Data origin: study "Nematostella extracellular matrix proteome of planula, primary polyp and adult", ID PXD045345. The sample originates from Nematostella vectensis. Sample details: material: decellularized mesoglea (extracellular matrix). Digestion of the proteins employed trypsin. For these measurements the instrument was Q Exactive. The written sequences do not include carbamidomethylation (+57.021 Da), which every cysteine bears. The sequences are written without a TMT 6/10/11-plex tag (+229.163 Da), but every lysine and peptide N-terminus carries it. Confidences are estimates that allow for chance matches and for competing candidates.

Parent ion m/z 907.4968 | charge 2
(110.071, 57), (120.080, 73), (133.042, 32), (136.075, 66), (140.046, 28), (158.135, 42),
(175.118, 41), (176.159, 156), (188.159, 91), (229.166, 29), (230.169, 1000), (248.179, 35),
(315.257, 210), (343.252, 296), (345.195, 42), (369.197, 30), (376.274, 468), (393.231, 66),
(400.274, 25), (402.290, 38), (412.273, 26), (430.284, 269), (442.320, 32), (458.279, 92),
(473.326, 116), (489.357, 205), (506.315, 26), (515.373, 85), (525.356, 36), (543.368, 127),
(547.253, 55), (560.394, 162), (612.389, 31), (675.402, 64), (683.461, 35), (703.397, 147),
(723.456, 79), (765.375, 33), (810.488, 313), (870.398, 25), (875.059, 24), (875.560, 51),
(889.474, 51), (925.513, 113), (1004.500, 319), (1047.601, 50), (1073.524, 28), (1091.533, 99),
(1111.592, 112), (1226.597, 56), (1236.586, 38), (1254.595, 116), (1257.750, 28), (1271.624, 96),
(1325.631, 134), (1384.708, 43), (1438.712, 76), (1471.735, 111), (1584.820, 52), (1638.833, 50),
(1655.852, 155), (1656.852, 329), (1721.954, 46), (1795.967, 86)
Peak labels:
ion	m/z
y1 +K	376.274
y2 +L	489.357
y3 +A	560.394
y4 +Y	723.456
y5 +S	810.488
y6 +D	925.513
y7 +W	1111.592
y8 +C	1271.624
y9 +L	1384.708
y10 +S	1471.735
b1 +L	343.252
b2 +S	430.284
b3 +L	543.368
b4 +C	703.397
b5 +W	889.474
b6 +D	1004.500
b7 +S	1091.533
b8 +Y	1254.595
b9 +A	1325.631
b10 +L	1438.712
b2-H2O	412.273
b3-H2O	525.356
b7-H2O	1073.524
b8-H2O	1236.586
a1	315.257
a2	402.290
a3	515.373
a4	675.402
a8	1226.597
Imm-C(cam)	133.042
Imm-Y	136.075
cleaved tag	230.169
Putative peptide: LSLCWDSYALK
Confidence: high, 99%
Modified residues: only the fixed ones
Elemental formula: C78[13C]8H134N16[15N]2O22S
Explained intensity: 71%
Bonds covered: 10 of 10
Observed mass: 1812.979 Da
Order taken from the database: none